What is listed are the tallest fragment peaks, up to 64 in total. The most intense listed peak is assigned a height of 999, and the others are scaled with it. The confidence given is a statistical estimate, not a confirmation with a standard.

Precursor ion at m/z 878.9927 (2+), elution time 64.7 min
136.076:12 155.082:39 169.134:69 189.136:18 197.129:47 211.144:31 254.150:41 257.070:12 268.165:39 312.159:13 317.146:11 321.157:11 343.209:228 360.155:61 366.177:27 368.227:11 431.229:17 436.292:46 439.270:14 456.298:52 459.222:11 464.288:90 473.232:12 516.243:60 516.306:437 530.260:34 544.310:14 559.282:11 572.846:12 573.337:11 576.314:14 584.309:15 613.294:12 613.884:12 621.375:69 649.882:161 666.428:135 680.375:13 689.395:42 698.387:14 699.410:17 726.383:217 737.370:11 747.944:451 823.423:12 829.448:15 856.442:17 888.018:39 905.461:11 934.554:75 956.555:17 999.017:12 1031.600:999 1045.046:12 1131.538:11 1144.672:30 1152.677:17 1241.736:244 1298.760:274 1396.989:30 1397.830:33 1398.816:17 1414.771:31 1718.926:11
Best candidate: FDPVGPLPGPNPILPGR[Methyl] (0.99)
PTMs: methylation on R17
Molecular formula: C83H129N21O21
Error: +2.1 ppm
Explained intensity: 89%
Backbone bonds with an ion: 12 of 16
Protein: F-box only protein 7 (FBXO7, Q9Y3I1)
Position in protein: 482-498
Species: Homo sapiens
Measured neutral mass: 1755.971 Da
Ion assignments: 189.14 y1 | 343.21 y3 | 456.30 y4 | 666.43 y6 | 439.27 y8++ | 934.55 y9 | 1031.60 y10 | 516.31 y10++ | 1144.67 y11 | 572.85 y11++ | 1241.74 y12 | 621.38 y12++ | 1298.76 y13 | 649.88 y13++ | 1397.83 y14 | 699.41 y14++ | 747.94 y15++ | 360.16 b3 | 459.22 b4 | 516.24 b5 | 613.29 b6 | 726.38 b7 | 823.42 b8 | 1414.77 b14 | 431.23 a4 | 698.39 a7 | 155.08 internal GP | 169.13 internal PV-CO | 197.13 internal PV | 211.14 internal PL | 254.15 internal PVG | 268.17 internal GPL | 366.18 internal PGPN | 464.29 internal PVGPL | 576.31 internal PLPGPN

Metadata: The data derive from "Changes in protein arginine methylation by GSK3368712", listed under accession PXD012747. The sample originates from Homo sapiens. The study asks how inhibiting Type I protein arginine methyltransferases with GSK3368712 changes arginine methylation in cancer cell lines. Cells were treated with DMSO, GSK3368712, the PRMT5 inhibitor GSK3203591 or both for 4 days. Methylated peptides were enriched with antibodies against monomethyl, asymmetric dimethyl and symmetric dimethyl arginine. Cleavage enzyme: trypsin. These are HCD spectra.